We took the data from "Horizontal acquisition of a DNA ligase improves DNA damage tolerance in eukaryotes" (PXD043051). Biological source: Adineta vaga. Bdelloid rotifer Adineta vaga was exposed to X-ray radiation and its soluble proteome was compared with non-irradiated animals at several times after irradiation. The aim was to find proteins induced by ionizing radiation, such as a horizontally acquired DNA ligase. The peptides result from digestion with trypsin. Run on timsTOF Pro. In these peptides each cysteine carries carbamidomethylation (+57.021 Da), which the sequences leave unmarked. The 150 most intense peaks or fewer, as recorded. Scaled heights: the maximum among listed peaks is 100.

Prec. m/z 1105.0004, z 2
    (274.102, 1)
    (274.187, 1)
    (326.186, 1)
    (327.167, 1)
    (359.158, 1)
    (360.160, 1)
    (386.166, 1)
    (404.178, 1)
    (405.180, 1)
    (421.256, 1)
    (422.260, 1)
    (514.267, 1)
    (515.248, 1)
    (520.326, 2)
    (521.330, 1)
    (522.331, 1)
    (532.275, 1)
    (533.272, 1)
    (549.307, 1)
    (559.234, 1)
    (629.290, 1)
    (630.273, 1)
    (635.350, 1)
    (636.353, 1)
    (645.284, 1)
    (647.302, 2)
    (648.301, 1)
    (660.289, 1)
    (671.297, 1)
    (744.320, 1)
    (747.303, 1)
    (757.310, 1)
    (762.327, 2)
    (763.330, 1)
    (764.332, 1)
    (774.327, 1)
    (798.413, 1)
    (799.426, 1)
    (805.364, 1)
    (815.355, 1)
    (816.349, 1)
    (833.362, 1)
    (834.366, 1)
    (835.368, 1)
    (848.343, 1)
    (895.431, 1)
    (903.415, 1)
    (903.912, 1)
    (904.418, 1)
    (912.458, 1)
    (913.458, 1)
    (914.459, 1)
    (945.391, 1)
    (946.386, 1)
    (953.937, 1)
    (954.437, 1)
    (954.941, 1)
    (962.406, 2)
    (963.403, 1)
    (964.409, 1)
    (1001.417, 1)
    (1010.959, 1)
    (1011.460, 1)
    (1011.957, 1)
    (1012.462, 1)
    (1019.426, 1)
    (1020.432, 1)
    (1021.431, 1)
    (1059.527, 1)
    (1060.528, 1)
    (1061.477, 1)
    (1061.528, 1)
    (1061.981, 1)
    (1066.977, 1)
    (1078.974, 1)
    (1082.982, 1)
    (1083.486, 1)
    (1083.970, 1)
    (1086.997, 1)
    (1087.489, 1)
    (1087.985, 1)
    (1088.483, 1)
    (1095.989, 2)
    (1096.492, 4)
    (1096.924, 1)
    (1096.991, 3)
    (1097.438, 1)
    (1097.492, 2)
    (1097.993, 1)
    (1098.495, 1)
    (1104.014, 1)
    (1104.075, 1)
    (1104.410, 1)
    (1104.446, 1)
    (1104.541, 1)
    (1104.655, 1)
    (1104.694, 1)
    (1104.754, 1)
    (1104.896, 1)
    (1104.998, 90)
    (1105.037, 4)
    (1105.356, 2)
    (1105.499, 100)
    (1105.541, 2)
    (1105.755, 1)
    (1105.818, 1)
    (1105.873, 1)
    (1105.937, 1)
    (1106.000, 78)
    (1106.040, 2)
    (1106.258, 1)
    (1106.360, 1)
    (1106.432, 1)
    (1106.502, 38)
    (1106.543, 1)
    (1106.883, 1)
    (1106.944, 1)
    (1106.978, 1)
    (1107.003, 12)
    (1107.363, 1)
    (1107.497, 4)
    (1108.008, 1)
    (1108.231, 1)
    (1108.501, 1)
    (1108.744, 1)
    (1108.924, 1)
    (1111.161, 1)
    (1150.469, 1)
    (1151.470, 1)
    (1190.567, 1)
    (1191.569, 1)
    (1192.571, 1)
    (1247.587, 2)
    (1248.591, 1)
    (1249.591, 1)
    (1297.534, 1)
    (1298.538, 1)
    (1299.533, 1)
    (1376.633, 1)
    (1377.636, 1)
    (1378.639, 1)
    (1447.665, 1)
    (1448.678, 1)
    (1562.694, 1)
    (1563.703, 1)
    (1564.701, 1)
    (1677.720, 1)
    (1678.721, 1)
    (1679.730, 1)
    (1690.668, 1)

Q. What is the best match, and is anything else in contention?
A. STNTKDDAEGMFNYDVFVR
Reliability: confident, 99%

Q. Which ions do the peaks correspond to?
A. 274.187 -> y2 | 421.256 -> y3 | 520.326 -> y4 | 635.350 -> y5 | 798.413 -> y6 | 912.458 -> y7 | 1059.527 -> y8 | 1190.567 -> y9 | 1247.587 -> y10 | 1376.633 -> y11 | 1447.665 -> y12 | 1562.694 -> y13 | 1677.720 -> y14 | 903.415 -> y15 2+ | 953.937 -> y16 2+ | 1010.959 -> y17 2+ | 1061.477 -> y18 2+ | 404.178 -> b4 | 532.275 -> b5 | 647.302 -> b6 | 762.327 -> b7 | 833.362 -> b8 | 962.406 -> b9 | 1019.426 -> b10 | 1150.469 -> b11 | 1297.534 -> b12 | 895.431 -> y7-NH3 | 386.166 -> b4-H2O | 514.267 -> b5-H2O | 515.248 -> b5-NH3 | 629.290 -> b6-H2O | 630.273 -> b6-NH3 | 744.320 -> b7-H2O | 815.355 -> b8-H2O | 945.391 -> b9-NH3 | 1001.417 -> b10-H2O | 805.364 -> a8 | 1095.989 -> precursor-H2O 2+ | 1096.492 -> precursor-NH3 2+ | 1104.998 -> precursor 2+ | 359.158 -> int KDD | 405.180 -> b4 M+1 | 422.260 -> y3 M+1 | 521.330 -> y4 M+1 | 522.331 -> y4 M+2 | 636.353 -> y5 M+1 | 648.301 -> b6 M+1 | 763.330 -> b7 M+1 | 764.332 -> b7 M+2 | 834.366 -> b8 M+1 | 835.368 -> b8 M+2 | 903.912 -> y15 2+ M+1 | 904.418 -> y15 2+ M+2 | 913.458 -> y7 M+1 | 914.459 -> y7 M+2 | 946.386 -> b9-NH3 M+1 | 954.437 -> y16 2+ M+1 | 954.941 -> y16 2+ M+2 | 963.403 -> b9 M+1 | 964.409 -> b9 M+2 | 1011.460 -> y17 2+ M+1 | 1011.957 -> y17 2+ M+2 | 1012.462 -> y17 2+ M+3 | 1020.432 -> b10 M+1 | 1021.431 -> b10 M+2 | 1060.528 -> y8 M+1 | 1061.528 -> y8 M+2 | 1061.981 -> y18 2+ M+1 | 1096.991 -> precursor-NH3 2+ M+1 | 1097.492 -> precursor-NH3 2+ M+2 | 1097.993 -> precursor-NH3 2+ M+3 | 1105.499 -> precursor 2+ M+1 | 1151.470 -> b11 M+1 | 1191.569 -> y9 M+1 | 1192.571 -> y9 M+2 | 1248.591 -> y10 M+1 | 1249.591 -> y10 M+2 | 1298.538 -> b12 M+1 | 1299.533 -> b12 M+2 | 1377.636 -> y11 M+1 | 1378.639 -> y11 M+2 | 1448.678 -> y12 M+1 | 1563.703 -> y13 M+1 | 1564.701 -> y13 M+2 | 1678.721 -> y14 M+1 | 1679.730 -> y14 M+2

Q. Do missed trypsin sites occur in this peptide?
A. 1, namely after K5.

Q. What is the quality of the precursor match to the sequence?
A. Calculation gives m/z 1104.9970, hence an error of +3.1 ppm.

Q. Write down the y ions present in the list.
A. y2, y3, y4, y5, y6, y7, y8, y9, y10, y11, y12, y13, y14, y15, y16, y17 and y18.

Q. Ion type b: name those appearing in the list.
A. b4, b5, b6, b7, b8, b9, b10, b11 and b12.